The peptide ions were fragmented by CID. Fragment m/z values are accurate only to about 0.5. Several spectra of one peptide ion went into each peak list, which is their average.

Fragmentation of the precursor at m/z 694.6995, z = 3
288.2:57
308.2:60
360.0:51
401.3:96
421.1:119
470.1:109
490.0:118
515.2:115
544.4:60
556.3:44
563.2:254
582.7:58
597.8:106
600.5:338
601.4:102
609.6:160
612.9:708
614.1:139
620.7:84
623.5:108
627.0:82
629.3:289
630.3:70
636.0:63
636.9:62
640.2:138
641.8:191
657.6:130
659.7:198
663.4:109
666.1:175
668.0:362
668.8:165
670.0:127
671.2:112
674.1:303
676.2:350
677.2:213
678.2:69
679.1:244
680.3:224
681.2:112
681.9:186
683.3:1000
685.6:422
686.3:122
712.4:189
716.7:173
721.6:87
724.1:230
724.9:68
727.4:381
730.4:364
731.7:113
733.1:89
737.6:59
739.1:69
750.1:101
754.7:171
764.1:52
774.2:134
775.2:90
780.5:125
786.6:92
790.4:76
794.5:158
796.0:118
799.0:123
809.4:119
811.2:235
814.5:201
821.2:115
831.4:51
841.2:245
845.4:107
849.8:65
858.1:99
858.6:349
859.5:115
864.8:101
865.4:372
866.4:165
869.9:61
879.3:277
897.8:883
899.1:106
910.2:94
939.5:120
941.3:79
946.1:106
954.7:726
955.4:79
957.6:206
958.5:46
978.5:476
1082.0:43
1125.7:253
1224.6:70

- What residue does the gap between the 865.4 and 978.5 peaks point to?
  Gap of 113.1 observed, consistent with residue mass 113.1 for leucine or isoleucine (L/I).

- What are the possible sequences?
  FC[Carbamidomethyl]EPFLALFVQTNNLLR (0.99)

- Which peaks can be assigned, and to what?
  288.2 = y2 | 401.3 = y3 | 629.3 = y5 | 730.4 = y6 | 858.6 = y7 | 957.6 = y8 | 609.6 = y10 2+ | 308.2 = b2 | 865.4 = b7 | 978.5 = b8 | 490.0 = b8 2+ | 563.2 = b9 2+ | 1224.6 = b10 | 612.9 = b10 2+ | 727.4 = b12 2+ | 897.8 = b15 2+ | 954.7 = b16 2+ | 712.4 = y6-H2O | 600.5 = y10-H2O 2+ | 636.0 = y11-H2O 2+ | 668.0 = b11-H2O 2+ | 630.3 = y5 13C | 859.5 = y7 13C | 866.4 = b7 13C | 958.5 = y8 13C